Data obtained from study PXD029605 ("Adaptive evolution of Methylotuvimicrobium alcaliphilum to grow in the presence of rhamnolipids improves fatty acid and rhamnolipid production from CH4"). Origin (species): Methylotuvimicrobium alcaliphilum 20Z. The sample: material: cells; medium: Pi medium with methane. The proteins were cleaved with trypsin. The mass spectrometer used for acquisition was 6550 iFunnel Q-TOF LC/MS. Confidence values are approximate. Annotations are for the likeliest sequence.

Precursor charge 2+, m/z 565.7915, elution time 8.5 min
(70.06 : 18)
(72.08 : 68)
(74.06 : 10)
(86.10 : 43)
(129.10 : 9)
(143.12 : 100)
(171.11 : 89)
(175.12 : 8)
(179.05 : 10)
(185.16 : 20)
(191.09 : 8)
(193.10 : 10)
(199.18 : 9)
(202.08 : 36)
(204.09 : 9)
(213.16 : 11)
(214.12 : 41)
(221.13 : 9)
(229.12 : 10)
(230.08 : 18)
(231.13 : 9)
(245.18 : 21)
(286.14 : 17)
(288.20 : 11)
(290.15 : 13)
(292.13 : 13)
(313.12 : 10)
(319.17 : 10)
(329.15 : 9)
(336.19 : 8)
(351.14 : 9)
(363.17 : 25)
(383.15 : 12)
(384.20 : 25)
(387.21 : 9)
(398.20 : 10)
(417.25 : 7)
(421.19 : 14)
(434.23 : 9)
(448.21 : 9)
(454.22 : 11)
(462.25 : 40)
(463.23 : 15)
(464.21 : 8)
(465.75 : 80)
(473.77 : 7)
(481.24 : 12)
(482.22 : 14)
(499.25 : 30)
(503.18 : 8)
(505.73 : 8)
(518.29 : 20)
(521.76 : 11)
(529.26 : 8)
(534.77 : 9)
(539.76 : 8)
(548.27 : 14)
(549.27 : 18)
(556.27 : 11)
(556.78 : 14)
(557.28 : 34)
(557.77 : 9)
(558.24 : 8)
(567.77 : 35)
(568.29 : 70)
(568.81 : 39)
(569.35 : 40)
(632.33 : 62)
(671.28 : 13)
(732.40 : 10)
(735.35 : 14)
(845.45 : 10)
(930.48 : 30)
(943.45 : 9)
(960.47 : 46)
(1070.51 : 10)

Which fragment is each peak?
175.12  y(1)
417.25  y(3)
518.29  y(4)
632.33  y(5)
845.45  y(7)
960.47  y(8)
171.11  b(2)
286.14  b(3)
499.25  b(5)
943.45  y(8)-NH3
521.76  y(9)-NH3^2
383.15  b(4)-NH3
481.24  b(5)-H2O
143.12  a(2)
556.78  precursor-H2O^2
557.28  precursor-NH3^2
329.15  VDN internal
72.08  imm V
74.06  imm T
86.10  imm L/I

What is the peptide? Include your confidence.
AVDNVNTEIR (prob. 0.99)

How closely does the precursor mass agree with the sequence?
The error is -3.8 ppm relative to the theoretical m/z of 565.7937.

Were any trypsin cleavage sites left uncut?
No.